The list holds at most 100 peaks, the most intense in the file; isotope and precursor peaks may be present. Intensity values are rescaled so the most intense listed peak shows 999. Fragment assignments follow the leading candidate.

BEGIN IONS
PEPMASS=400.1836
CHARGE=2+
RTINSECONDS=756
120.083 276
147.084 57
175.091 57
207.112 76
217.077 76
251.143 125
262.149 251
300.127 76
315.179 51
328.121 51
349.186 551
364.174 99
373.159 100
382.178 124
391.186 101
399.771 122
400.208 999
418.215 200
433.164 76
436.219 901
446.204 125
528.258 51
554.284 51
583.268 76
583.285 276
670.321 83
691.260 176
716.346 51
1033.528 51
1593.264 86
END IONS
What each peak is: y4 = 436.219, y3 = 349.186, immonium F = 120.083, y5 = 583.285, y2 = 262.149, y6 = 670.321
Ranked matches: {"ESFSSSR": "99%"}
Backbone bonds with an ion: 5 of 6
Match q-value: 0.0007
Protein match: Cubilin (Cubn, Q9JLB4)
Location: 1932-1938
Observed mass: 798.353 Da
Order not shown by the fragments: S6-R7

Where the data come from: The material is from Mus musculus. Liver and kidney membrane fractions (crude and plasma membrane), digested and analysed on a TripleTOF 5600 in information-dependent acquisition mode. Digestion of the proteins employed trypsin. Spectra from TripleTOF 5600.